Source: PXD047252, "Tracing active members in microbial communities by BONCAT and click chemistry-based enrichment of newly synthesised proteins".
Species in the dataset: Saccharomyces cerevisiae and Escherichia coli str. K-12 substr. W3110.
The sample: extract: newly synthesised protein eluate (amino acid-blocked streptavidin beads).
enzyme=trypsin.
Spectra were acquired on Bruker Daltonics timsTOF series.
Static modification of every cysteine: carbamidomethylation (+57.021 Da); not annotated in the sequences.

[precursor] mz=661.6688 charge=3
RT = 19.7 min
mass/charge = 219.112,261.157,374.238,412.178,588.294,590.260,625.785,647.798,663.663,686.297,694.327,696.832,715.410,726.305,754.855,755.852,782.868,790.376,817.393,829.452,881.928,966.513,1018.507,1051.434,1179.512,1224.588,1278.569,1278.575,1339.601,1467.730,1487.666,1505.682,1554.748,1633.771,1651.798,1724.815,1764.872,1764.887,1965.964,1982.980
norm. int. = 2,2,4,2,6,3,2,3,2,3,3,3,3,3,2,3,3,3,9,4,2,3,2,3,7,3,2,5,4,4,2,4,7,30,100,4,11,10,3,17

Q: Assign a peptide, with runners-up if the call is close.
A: AFIPSKDEEHNNQVLNK, 0.99

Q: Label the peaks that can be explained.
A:
y(14)	1651.80
y(14)-H2O	1633.77
precursor	1982.98
y(15)	1764.89
y(14)-H2O++	817.39
y(13)	1554.75
y(7)	829.45
y(12)	1467.73
y(3)	374.24
y(11)	1339.60
y(8)	966.51
internal PSKDEE	686.30
b(13)++	755.85
y(10)	1224.59
y(6)	715.41
b(11)-H2O++	625.79
y(2)	261.16
b(2)	219.11

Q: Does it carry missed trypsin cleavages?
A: 1, C-terminal to K6.

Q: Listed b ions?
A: b2 and b13.